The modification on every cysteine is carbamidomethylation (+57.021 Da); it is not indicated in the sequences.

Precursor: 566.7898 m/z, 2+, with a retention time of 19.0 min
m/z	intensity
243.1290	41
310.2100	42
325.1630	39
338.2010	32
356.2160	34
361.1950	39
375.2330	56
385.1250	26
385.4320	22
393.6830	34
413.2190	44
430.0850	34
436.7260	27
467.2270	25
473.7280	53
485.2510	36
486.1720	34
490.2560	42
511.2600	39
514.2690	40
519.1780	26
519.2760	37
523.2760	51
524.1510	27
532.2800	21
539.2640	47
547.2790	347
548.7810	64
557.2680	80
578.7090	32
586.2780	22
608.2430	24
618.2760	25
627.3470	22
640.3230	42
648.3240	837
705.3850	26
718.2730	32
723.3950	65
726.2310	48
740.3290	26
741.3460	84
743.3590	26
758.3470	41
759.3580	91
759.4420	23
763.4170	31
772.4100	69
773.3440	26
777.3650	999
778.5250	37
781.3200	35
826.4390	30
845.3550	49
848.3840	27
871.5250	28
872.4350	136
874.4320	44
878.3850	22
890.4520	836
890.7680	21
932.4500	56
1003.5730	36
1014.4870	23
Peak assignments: [(375.2330, "y3 +TVR"), (490.2560, "y4 +D"), (547.2790, "y5 +G"), (648.3240, "y6 +T"), (777.3650, "y7 +E"), (890.4520, "y8 +L"), (243.1290, "b2 +EL"), (356.2160, "b3 +L"), (485.2510, "b4 +E"), (758.3470, "b7 +TGD"), (759.3580, "y7-18"), (872.4350, "y8-18"), (436.7260, "y8-18^2+"), (338.2010, "b3-18"), (740.3290, "b7-18")]
Possible peptides: {"ELLETGDTVR": "near certain, 99%"}
Molecular formula: C47H81N13O19; Monoisotopic mass: 1131.5772 Da; Share of listed intensity explained: 66%; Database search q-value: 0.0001; From protein: Homoserine dehydrogenase (PDIGIT_LOCUS13786, A0A9W4UR41); Precursor neutral mass: 1131.565 Da

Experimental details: The biological source of the sample is Periconia digitata. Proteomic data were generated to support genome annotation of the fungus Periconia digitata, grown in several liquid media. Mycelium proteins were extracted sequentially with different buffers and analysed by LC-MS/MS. Sample conditions: strain: Y3 (CNCM I-4278); material: mycelium. Digestion of the proteins employed trypsin. Source instrument: timsTOF Pro.